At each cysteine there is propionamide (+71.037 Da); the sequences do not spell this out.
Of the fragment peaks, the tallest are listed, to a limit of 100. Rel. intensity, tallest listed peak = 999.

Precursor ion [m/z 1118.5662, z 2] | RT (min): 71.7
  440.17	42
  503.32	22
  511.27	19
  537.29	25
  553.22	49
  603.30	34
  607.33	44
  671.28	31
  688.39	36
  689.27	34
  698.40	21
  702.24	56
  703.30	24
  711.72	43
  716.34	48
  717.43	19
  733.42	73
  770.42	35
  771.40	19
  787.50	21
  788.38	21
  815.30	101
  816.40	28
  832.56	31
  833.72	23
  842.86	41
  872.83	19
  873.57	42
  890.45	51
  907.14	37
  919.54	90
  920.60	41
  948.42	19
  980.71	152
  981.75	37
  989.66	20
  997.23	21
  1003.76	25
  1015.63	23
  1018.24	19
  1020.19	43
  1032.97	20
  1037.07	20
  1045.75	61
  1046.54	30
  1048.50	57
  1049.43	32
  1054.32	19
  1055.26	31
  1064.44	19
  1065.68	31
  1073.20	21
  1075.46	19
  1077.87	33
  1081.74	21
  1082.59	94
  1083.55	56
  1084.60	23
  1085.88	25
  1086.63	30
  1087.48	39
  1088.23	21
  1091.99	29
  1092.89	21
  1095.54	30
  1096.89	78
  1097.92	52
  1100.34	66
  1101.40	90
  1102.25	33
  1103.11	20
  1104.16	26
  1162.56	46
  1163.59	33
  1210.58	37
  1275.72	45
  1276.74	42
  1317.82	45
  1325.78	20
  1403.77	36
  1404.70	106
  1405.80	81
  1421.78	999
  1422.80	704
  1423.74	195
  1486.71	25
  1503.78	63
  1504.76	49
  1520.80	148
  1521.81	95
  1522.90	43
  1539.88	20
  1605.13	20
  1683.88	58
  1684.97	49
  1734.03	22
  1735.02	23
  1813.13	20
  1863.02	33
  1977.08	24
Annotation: 503.32 [y(4)] | 733.42 [y(6)] | 832.56 [y(7)] | 919.54 [y(8)] | 1082.59 [y(9)] | 1210.58 [y(10)] | 1421.78 [y(12)] | 1520.80 [y(13)] | 1683.88 [y(14)] | 980.71 [y(16)++] | 553.22 [b(4)] | 815.30 [b(6)] | 1317.82 [b(10)] | 1404.70 [b(11)] | 1863.02 [b(15)] | 1977.08 [b(16)] | 1403.77 [y(12)-H2O] | 698.40 [b(5)-H2O] | 1486.71 [b(12)-NH3] | 688.39 [a(5)] | 787.50 [a(6)] | 816.40 [b(6) 13C] | 920.60 [y(8) 13C] | 1083.55 [y(9) 13C] | 1405.80 [b(11) 13C] | 1422.80 [y(12) 13C] | 1521.81 [y(13) 13C] | 1684.97 [y(14) 13C]
Likeliest peptide: YIFEYVPNKYSVTEENLK
Conf.: 0.99
Elemental formula: C105H154N22O32
Theoretical neutral mass: 2235.1100 Da
Precursor error: +3.5 ppm
Intensity explained: 56%
Species: Clostridioides difficile

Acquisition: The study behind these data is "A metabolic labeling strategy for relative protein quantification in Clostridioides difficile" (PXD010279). Species: Clostridioides difficile 630. Cytosolic protein from sonicated cells, 14N sample mixed 1:1 with 15N heavy standard, SDS-PAGE with 10 gel slices, in-gel trypsin digestion, iRT peptides; nanoLC C18 80 min gradient, LTQ Orbitrap Velos Pro, top-20 DDA. The proteins were cleaved with trypsin. MS instrument: LTQ Orbitrap Velos | fragmentation: CID. Fragment tolerance: 0.5 m/z.